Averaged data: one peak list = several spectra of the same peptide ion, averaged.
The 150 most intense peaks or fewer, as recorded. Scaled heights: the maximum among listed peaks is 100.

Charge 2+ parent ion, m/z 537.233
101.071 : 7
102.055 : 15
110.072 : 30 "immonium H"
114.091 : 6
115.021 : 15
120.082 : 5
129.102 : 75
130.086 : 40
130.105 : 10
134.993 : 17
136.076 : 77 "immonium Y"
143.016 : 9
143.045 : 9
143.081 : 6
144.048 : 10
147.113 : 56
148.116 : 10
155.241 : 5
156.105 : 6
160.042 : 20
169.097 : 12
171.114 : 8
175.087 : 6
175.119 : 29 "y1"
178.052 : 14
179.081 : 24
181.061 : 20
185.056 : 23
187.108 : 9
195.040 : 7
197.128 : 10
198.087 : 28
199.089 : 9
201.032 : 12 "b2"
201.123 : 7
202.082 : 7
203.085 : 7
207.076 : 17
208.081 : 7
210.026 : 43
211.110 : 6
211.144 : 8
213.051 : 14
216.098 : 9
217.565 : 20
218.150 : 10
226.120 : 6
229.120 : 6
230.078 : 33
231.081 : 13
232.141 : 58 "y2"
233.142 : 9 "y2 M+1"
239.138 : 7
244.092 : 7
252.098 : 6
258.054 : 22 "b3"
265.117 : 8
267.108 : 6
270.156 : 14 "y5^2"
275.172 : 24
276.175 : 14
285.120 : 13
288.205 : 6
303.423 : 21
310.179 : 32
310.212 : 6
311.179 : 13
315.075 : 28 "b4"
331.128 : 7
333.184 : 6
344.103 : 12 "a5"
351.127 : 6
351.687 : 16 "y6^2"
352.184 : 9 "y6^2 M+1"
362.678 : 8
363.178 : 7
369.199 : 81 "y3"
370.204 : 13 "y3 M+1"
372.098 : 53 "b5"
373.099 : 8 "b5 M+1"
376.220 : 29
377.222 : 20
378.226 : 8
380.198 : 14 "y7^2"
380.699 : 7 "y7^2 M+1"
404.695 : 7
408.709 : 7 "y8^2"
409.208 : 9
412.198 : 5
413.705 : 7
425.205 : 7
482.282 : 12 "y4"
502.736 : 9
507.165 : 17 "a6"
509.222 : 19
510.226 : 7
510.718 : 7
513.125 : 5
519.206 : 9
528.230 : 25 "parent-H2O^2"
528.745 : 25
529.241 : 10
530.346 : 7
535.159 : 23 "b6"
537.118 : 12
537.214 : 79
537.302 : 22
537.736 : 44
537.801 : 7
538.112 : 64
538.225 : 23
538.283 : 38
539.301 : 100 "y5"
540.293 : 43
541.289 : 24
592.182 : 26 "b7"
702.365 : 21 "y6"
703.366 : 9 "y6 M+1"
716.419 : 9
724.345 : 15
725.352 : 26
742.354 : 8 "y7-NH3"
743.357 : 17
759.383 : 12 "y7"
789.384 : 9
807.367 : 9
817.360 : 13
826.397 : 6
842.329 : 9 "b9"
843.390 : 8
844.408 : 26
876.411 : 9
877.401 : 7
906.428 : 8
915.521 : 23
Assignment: C[Pyro-carbamidomethyl]GGGGYGIHGR, 99%
Modified residues: cyclised carbamidomethylation on C1; Calculated monoisotopic mass: 1072.4509 Da; Share of listed intensity explained: 32%

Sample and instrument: The sample comes from Escherichia coli. These are HCD spectra.